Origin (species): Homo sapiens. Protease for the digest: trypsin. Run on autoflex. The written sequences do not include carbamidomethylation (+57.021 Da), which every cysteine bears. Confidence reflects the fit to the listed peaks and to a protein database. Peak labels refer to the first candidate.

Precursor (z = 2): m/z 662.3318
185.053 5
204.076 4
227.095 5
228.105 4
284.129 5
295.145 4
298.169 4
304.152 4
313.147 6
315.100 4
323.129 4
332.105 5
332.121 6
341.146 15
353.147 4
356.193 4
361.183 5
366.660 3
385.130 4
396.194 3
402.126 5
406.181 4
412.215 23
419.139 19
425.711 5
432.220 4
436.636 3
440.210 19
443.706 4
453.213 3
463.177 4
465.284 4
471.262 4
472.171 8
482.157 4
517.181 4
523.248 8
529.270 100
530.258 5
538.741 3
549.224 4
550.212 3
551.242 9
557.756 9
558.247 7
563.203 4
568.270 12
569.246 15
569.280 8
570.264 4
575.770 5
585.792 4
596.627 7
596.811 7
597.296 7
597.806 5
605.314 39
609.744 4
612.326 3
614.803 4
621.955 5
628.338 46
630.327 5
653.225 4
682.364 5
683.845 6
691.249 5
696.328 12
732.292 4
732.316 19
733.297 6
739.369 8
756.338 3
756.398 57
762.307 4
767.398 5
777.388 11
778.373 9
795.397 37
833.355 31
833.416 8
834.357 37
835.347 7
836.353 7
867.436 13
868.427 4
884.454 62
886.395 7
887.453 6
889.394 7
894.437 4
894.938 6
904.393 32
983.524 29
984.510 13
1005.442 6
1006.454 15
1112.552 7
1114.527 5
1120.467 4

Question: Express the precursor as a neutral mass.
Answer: Multiplying (m/z − 1.00728) by 2 gives a neutral mass of 1322.649 Da.

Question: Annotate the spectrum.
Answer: 361.183 [y3 +GER]; 432.220 [y4 +A]; 529.270 [y5 +P]; 628.338 [y6 +V]; 756.398 [y7 +Q]; 884.454 [y8 +Q]; 983.524 [y9 +V]; 1112.552 [y10 +E]; 605.314 [y11²⁺ +P]; 341.146 [b4]; 440.210 [b5 +V]; 568.270 [b6 +Q]; 696.328 [b7 +Q]; 795.397 [b8 +V]; 739.369 [y7-NH3]; 867.436 [y8-NH3]; 323.129 [b4-H2O]; 551.242 [b6-NH3]; 777.388 [b8-H2O]; 778.373 [b8-NH3]; 313.147 [a4]; 412.215 [a5]; 767.398 [a8]; 356.193 [internal VQQ]

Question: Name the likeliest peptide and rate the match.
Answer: GGPEVQQVPAGER
ID confidence: firm

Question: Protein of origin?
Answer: Fatty acid synthase (FASN, P49327), residues 478 to 490.

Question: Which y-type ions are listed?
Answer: y3, y4, y5, y6, y7, y8, y9, y10 and y11.

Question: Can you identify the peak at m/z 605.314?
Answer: The annotation at m/z 605.314 is y11²⁺, which stands for the last 11 residues (PEVQQVPAGER), charge 2+.